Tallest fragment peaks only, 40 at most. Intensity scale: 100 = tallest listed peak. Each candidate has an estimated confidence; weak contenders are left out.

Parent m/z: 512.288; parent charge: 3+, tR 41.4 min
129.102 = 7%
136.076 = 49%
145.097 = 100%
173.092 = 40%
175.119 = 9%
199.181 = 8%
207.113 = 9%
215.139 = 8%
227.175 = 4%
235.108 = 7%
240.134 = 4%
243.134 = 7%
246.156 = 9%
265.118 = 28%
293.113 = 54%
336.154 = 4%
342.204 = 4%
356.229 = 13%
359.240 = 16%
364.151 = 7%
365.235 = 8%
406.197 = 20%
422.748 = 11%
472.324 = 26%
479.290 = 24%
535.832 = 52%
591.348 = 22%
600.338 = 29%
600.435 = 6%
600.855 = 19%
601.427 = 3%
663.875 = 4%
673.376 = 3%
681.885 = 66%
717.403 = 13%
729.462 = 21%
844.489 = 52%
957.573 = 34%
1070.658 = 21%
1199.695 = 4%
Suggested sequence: TAYELLDEKLLAR - 0.99
Chemical formula: C69H115N17O22
Measured neutral mass: 1533.842 Da
Residues whose order the peaks leave open: E8-K9
Peak identities: 136.076 Y immonium, 145.097 a2, 173.092 b2, 175.119 y1, 199.181 int LL-CO, 207.113 int AY-CO, 215.139 int EL-CO, 227.175 int LL, 235.108 int AY, 243.134 int EL, 246.156 y2, 265.118 int YE-CO, 293.113 int YE, 336.154 b3, 342.204 int LLD, 356.229 y6-H2O++, 359.240 y3, 364.151 int AYE, 365.235 y6++, 406.197 int YEL, 422.748 y7++, 472.324 y4, 479.290 y8++, 535.832 y9++, 591.348 y10-H2O++, 673.376 y11-NH3++, 681.885 y11++, 717.403 y12++, 729.462 y6, 844.489 y7, 957.573 y8, 1070.658 y9, 1199.695 y10

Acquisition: Sample conditions: run type: standard. Ion dissociation was performed by HCD. Sample: chemically synthesised peptides.